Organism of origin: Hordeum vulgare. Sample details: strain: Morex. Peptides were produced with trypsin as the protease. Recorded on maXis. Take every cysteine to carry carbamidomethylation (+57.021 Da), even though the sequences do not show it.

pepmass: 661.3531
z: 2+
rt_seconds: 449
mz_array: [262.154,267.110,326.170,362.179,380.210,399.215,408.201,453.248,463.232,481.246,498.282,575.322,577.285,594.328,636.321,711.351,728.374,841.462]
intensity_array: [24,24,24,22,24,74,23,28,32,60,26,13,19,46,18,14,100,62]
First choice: TIEHLTEVHSR, confident
Modifications: none
Molecular formula: C56H92N18O19
Theoretical neutral mass: 1320.6786 Da
Precursor mass error: +9.9 ppm
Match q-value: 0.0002
Source protein: Uncharacterized protein (LOC123427605, M0WE81)
Location: 1104-1114
Species: Hordeum vulgare
Labelled peaks: y(2) at 262.154, y(3) at 399.215, y(4) at 498.282, y(6) at 728.374, y(7) at 841.462, b(4) at 481.246, b(5) at 594.328, y(6)-17 at 711.351, b(3)-18 at 326.170, b(4)-18 at 463.232, b(8)-18^2 at 453.248, internal EH at 267.110